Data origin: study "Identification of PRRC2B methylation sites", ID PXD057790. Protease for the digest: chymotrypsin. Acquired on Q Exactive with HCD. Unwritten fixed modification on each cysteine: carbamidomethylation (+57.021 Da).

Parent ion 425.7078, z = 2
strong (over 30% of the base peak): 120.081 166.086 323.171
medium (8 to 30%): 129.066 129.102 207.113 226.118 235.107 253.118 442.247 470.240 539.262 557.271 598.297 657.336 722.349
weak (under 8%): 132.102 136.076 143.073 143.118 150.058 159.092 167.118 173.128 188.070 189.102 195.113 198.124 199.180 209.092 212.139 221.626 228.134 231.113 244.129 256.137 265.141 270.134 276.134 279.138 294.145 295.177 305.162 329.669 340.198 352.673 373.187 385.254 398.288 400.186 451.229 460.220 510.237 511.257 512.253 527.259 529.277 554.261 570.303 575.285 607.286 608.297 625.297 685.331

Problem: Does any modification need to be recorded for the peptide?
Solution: No modifications to list.

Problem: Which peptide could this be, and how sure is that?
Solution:
1) GAPPQFSF (99%)

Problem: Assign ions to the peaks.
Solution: imm(F) (120.081); b2 (129.066); y1 (166.086); internal PP-CO (167.118); internal PP (195.113); a3 (198.124); b3 (226.118); y2-H2O (235.107); y2 (253.118); internal QF (276.134); a4 (295.177); b4-H2O (305.162); b4 (323.171); internal PQF (373.187); y3 (400.186); b5 (451.229); internal PQFS (460.220); internal PPQF (470.240); y4-H2O (510.237); internal PPQFS (557.271); a6 (570.303); b6 (598.297); y5-H2O (607.286); y5 (625.297); a7 (657.336); b7 (685.331); y6 (722.349)

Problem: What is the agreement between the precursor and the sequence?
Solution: Calculated m/z: 425.7083; error: -1.2 ppm.